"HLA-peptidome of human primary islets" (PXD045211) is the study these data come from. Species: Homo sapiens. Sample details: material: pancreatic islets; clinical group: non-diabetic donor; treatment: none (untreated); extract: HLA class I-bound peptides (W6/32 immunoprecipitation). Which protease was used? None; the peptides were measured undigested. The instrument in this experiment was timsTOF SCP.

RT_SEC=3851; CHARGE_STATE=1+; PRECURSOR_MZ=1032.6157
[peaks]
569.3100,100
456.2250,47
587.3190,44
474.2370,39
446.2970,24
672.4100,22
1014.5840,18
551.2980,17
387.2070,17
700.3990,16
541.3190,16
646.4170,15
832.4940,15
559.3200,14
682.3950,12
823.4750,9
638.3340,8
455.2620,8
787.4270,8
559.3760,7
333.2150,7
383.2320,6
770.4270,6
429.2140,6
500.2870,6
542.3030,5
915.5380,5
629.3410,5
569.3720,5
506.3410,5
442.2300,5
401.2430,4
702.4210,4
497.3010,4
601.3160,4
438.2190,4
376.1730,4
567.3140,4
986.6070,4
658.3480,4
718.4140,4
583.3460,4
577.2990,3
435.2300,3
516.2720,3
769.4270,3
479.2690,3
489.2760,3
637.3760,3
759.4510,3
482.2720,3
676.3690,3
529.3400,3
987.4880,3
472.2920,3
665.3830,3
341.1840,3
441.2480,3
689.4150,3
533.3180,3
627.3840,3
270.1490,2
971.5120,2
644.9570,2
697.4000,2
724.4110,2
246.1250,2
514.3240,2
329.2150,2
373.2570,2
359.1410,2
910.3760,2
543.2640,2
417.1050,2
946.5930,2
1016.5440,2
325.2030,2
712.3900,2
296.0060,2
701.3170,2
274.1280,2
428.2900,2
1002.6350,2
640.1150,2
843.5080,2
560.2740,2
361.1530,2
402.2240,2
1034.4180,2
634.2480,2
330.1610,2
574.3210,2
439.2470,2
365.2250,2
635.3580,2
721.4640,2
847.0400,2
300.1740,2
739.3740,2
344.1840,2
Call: SLWSIISKV
Confidence: very strong
Could also be: -
Mods: none | Elemental formula: C49H81N11O13 | Error: +6.7 ppm | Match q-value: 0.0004 | Protein's organism: Homo sapiens | Neutral mass: 1031.608 Da | Order not fixed by the main ion series: S1-L2
Assignments:
- b5-H2O, 569.3100
- b4-H2O, 456.2250
- b5, 587.3190
- b4, 474.2370
- y4, 446.2970
- a6, 672.4100
- p-H2O, 1014.5840
- b3, 387.2070
- b6, 700.3990
- y6, 646.4170
- y7, 832.4940
- a5, 559.3200
- b6-H2O, 682.3950
- b7, 787.4270
- y5, 559.3760
- y3, 333.2150
- int(LWSI), 500.2870
- b8, 915.5380
- int(SIIS), 401.2430
- b7-H2O, 769.4270
- a7, 759.4510
- int(ISK), 329.2150
- y4-H2O, 428.2900
- int(LW), 300.1740